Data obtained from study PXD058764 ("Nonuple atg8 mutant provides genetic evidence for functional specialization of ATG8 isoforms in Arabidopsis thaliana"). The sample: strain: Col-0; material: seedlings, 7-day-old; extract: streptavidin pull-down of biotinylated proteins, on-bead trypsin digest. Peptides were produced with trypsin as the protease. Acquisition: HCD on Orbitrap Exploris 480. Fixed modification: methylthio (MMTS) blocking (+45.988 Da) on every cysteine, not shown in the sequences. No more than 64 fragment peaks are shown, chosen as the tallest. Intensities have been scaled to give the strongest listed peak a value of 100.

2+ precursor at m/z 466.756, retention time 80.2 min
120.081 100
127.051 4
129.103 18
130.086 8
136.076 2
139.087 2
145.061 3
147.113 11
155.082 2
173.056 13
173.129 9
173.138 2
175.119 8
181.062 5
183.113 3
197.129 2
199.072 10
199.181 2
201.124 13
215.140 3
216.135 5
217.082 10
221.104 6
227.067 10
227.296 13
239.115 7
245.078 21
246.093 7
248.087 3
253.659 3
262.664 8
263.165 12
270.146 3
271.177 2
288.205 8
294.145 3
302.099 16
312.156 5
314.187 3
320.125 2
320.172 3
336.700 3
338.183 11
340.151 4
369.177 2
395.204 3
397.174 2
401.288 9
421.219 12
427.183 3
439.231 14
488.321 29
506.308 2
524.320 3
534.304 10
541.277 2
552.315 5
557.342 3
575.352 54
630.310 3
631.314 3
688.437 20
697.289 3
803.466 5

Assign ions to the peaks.
y1 at 175.119 | a2 at 217.082 | b2-H2O at 227.067 | b2 at 245.078 | y2-NH3 at 271.177 | y2 at 288.205 | b3-H2O at 340.151 | y3 at 401.288 | b4-H2O at 427.183 | y4 at 488.321 | y5-H2O at 557.342 | y5 at 575.352 | y6 at 688.437 | y7 at 803.466

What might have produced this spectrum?
- EDLSSLLR (prob. 0.99)

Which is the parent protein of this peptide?
BSD domain-containing protein (AN1_LOCUS7699, A0A654ESF4), residues 28 to 35; number of other genes with the same peptide: 3.

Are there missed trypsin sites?
None.